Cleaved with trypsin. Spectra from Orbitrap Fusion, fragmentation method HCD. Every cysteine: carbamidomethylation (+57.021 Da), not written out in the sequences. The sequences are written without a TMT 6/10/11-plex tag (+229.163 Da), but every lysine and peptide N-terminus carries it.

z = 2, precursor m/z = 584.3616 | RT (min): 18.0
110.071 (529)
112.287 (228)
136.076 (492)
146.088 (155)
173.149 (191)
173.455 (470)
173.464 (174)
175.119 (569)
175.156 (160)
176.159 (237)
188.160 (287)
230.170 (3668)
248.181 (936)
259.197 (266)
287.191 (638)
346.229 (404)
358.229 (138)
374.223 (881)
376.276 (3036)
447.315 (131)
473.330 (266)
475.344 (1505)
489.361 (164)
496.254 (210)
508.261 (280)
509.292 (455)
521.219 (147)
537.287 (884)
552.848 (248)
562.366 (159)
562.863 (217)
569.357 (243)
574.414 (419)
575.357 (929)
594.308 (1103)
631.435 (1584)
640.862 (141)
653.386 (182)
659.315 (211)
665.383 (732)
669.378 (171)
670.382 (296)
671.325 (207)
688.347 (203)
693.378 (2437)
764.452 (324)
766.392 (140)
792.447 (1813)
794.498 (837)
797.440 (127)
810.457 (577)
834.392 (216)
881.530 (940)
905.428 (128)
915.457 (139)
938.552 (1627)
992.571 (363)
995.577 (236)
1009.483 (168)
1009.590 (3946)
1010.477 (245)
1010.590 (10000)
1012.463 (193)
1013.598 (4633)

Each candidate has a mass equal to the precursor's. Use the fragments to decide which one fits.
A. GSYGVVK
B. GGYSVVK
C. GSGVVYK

A, that is, GSYGVVK. b and y ion matches: 12 for A, 8 for B and 6 for C.

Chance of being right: 99%
Fragment assignments:
136.076 Imm-Y
230.170 intact tag
259.197 a1
287.191 b1
346.229 a2
374.223 b2
376.276 y1
475.344 y2
509.292 a3
537.287 b3
574.414 y3
575.357 precursor-18^2
594.308 b4
631.435 y4
665.383 a5
693.378 b5
764.452 a6
792.447 b6
794.498 y5
881.530 y6